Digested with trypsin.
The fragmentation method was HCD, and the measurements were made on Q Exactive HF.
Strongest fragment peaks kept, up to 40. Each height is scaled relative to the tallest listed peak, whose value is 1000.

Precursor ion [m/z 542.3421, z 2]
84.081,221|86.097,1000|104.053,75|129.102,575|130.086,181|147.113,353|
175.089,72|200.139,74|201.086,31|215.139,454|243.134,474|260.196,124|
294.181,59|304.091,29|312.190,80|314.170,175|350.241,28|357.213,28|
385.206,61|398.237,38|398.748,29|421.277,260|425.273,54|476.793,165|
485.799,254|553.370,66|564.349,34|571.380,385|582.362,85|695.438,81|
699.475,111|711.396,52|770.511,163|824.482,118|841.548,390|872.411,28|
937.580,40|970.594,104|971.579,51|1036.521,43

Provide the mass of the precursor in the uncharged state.
From (m/z − 1.00728) × 2 we get 1082.670 Da.

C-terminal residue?
Residue: lysine (K).

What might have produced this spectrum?
IEAAKPTIIK - firm, 99%

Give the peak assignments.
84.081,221 [immonium K-17]|86.097,1000 [immonium L/I]|104.053,75 [?]|129.102,575 [y1-18]|130.086,181 [y1-17]|147.113,353 [y1]|
175.089,72 [?]|200.139,74 [internal AK]|201.086,31 [internal EA]|215.139,454 [a2]|243.134,474 [b2]|260.196,124 [y2]|
294.181,59 [internal PTI-18]|304.091,29 [?]|312.190,80 [internal PTI]|314.170,175 [b3]|350.241,28 [y6^2+]|357.213,28 [a4]|
385.206,61 [b4]|398.237,38 [internal AKPT]|398.748,29 [?]|421.277,260 [y8^2+]|425.273,54 [internal PTII]|476.793,165 [y9-18^2+]|
485.799,254 [y9^2+]|553.370,66 [y5-18]|564.349,34 [?]|571.380,385 [y5]|582.362,85 [?]|695.438,81 [?]|
699.475,111 [y6]|711.396,52 [b7]|770.511,163 [y7]|824.482,118 [b8]|841.548,390 [y8]|872.411,28 [?]|
937.580,40 [?]|970.594,104 [y9]|971.579,51 [?]|1036.521,43 [?]

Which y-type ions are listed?
y1, y2, y5, y6, y7, y8 and y9.

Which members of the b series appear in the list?
b2, b3, b4, b7 and b8.

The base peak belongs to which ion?
What appears at m/z 86.097 is immonium L/I, namely the immonium ion of leucine or isoleucine.

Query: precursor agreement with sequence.
The calculated m/z is 542.3422, so the error is -0.3 ppm.